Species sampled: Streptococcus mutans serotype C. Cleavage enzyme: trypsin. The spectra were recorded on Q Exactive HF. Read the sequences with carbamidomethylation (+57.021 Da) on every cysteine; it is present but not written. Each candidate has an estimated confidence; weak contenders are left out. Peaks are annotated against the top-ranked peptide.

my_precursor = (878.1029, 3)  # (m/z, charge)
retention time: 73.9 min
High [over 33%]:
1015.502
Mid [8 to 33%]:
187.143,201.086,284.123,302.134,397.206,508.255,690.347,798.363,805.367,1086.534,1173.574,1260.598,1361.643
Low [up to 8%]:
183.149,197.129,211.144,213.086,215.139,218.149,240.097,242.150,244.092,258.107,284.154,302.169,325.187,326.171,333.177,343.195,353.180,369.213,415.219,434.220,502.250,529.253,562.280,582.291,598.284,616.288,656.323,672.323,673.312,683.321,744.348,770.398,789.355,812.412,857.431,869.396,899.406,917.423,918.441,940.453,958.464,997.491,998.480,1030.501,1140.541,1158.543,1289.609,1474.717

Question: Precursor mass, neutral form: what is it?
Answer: 2631.287 Da, found by subtracting 1.00728 from the m/z and multiplying the difference by 3.

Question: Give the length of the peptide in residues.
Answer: Residues: 25.

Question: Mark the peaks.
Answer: 218.149 is y2 +AK; 333.177 is y3 +D; 434.220 is y4 +T; 562.280 is y5 +Q; 690.347 is y6 +Q; 805.367 is y7 +D; 918.441 is y8 +L; 1015.502 is y9 +P; 508.255 is y9++; 1086.534 is y10 +A; 1173.574 is y11 +S; 1260.598 is y12 +S; 1361.643 is y13 +T; 1474.717 is y14 +L; 201.086 is b2 +AE; 302.134 is b3 +T; 415.219 is b4 +I; 502.250 is b5 +S; 789.355 is b8 +TAD; 917.423 is b9 +Q; 1030.501 is b10 +L; 1158.543 is b11 +Q; 672.323 is y6-H2O; 673.312 is y6-NH3; 997.491 is y9-H2O; 998.480 is y9-NH3; 284.123 is b3-H2O; 397.206 is b4-H2O; 656.323 is b7-H2O; 899.406 is b9-H2O; 1140.541 is b11-H2O; 183.149 is internal PL-CO; 187.143 is internal TI-CO; 197.129 is internal TI-H2O; 211.144 is internal PL; 215.139 is internal TI; 242.150 is internal QL; 244.092 is internal DQ; 302.169 is internal TIS; 325.187 is internal QLT-H2O; 326.171 is internal PLD; 343.195 is internal QLT; 369.213 is internal SAPL

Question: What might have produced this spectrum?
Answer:
* AETISTADQLQLTSSAPLDQQTDAK	99%

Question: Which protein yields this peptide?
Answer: Lysozyme (atlA, B0I2Y7), residues 131 to 155.